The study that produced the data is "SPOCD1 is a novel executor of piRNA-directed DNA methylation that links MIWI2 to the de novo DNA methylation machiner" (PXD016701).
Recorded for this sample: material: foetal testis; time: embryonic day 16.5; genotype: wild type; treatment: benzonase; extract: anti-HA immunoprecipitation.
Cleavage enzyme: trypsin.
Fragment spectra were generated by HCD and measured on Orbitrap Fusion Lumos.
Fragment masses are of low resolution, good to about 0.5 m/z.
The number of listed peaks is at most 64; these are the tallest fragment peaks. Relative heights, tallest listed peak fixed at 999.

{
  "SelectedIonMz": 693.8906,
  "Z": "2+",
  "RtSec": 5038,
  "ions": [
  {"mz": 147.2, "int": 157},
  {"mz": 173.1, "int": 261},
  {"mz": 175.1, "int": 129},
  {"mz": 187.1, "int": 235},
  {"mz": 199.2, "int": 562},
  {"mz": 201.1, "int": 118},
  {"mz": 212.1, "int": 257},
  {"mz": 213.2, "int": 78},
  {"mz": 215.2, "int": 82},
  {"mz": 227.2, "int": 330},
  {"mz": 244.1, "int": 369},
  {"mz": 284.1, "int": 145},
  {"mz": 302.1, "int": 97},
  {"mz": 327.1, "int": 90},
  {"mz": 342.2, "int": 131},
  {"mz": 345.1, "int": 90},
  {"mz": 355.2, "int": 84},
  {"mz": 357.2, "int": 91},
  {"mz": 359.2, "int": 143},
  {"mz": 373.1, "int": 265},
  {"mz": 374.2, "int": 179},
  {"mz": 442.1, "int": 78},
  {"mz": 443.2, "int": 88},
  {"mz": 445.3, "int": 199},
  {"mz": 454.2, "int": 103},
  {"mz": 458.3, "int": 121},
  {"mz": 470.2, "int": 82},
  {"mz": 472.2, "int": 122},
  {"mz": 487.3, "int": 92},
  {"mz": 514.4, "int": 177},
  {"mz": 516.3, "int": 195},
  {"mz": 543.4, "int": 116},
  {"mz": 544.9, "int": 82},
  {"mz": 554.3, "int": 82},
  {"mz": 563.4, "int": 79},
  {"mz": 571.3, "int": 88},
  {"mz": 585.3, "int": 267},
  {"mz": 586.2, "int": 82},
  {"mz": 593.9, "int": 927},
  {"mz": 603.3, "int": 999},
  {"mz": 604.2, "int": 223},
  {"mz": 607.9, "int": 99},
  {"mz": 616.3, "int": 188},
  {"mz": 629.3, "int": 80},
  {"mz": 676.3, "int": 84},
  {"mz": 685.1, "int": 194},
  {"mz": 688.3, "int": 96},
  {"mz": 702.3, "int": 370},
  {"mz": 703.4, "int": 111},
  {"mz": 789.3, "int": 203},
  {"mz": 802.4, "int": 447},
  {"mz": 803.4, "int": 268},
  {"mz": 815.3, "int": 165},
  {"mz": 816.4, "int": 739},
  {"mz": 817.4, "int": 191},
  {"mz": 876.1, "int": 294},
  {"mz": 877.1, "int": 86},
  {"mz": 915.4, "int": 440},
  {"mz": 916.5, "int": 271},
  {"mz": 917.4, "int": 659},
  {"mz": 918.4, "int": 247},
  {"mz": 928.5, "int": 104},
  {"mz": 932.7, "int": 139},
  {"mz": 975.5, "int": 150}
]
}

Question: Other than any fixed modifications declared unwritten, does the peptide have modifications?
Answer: No, none.

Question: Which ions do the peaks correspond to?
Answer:
  147.2 y1
  173.1 b2
  284.1 b3-H2O
  302.1 b3
  345.1 a4
  355.2 b4-H2O
  373.1 b4
  454.2 b5-H2O
  458.3 y7++
  472.2 b5
  487.3 y4
  543.4 y9++
  585.3 b6
  586.2 b6 iso1
  607.9 y10++
  616.3 y5
  685.1 precursor-H2O++
  802.4 y6
  803.4 y6 iso1
  915.4 y7
  916.5 y7 iso1

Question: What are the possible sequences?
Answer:
1) ATEAVLWEALRK | 99%